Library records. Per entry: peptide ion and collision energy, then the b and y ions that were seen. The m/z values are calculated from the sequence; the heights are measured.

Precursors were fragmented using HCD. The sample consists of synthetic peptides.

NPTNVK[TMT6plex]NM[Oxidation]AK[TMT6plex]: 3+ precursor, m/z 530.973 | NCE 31
639.884 / 100% [y7²⁺]
533.328 / 92% [y5²⁺]
447.313 / 70% [y2]
376.276 / 53% [y1]
690.408 / 53% [y8²⁺]
582.862 / 42% [y6²⁺]
212.103 / 37% [b2]
708.391 / 35% [y4]
526.262 / 18% [b5]
594.348 / 17% [y3]
313.151 / 15% [b3]
442.264 / 13% [b6²⁺]

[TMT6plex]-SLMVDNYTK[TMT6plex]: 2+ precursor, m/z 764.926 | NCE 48
317.202 / 100% [b1]
430.286 / 69% [b2]
561.327 / 37% [b3]
376.276 / 22% [y1]
775.422 / 19% [b5]
477.323 / 10% [y2]
660.395 / 5% [b4]
640.387 / 4% [y3]
889.465 / 4% [b6]
754.430 / 3% [y4]
869.457 / 1% [y5]

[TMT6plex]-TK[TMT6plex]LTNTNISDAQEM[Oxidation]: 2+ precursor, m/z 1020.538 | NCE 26
938.015 / 100% [b13²⁺]
773.946 / 94% [b10²⁺]
873.494 / 74% [b12²⁺]
809.464 / 31% [b11²⁺]
672.916 / 23% [b8²⁺]
855.432 / 18% [y13²⁺]
696.250 / 17% [y6]
423.154 / 15% [y3]
295.096 / 13% [y2]
716.432 / 10% [b9²⁺]
494.192 / 9% [y4]
1117.698 / 9% [b6]
1344.825 / 9% [b8]
609.218 / 8% [y5]
902.608 / 8% [b4]
923.378 / 8% [y8]
801.560 / 7% [b3]
1546.884 / 6% [b10]
166.053 / 5% [y1]
616.374 / 5% [b7²⁺]

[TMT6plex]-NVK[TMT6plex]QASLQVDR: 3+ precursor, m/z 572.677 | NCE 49
175.119 / 100% [y1]
344.213 / 45% [b1]
543.837 / 32% [b6²⁺]
464.803 / 25% [b4²⁺]
500.321 / 25% [b5²⁺]
400.773 / 23% [b3²⁺]
443.282 / 16% [b2]
717.389 / 7% [y6]
788.426 / 7% [y7]
290.146 / 6% [y2]
630.357 / 6% [y5]
916.485 / 6% [y8]
389.214 / 5% [y3]
517.273 / 5% [y4]
664.409 / 3% [b8²⁺]

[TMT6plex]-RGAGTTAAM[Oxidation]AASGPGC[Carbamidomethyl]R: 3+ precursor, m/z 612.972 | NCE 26
531.782 / 100% [b9²⁺]
633.277 / 98% [y6]
458.264 / 91% [b8²⁺]
704.314 / 74% [y7]
775.352 / 69% [y8]
567.300 / 56% [b10²⁺]
546.245 / 50% [y5]
422.746 / 44% [b7²⁺]
602.819 / 43% [b11²⁺]
915.521 / 24% [b8]
489.224 / 23% [y4]
646.335 / 20% [b12²⁺]
922.387 / 19% [y9]
844.484 / 17% [b7]
387.227 / 15% [b6²⁺]
175.119 / 13% [y1]
674.846 / 12% [b13²⁺]
993.424 / 8% [y10]
245.116 / 6% [y4²⁺]
773.447 / 6% [b6]
461.697 / 5% [y9²⁺]
831.898 / 5% [b16²⁺]
1062.556 / 5% [b9]
317.142 / 4% [y6²⁺]
273.626 / 3% [y5²⁺]
352.661 / 3% [y7²⁺]
392.171 / 3% [y3]
751.883 / 3% [b15²⁺]
286.179 / 2% [b4²⁺]
336.703 / 2% [b5²⁺]
497.216 / 2% [y10²⁺]
672.399 / 2% [b5]
1064.461 / 2% [y11]
193.639 / 1% [b1²⁺]
335.150 / 1% [y2]
1133.594 / 1% [b10]

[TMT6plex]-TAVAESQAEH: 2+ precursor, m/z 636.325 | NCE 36
156.077 / 100% [y1]
701.403 / 34% [b5]
501.323 / 25% [b3]
572.361 / 25% [b4]
1116.573 / 19% [b9]
987.531 / 18% [b8]
916.494 / 17% [b7]
402.255 / 15% [b2]
788.435 / 14% [b6]
285.119 / 12% [y2]
356.156 / 11% [y3]
331.218 / 7% [b1]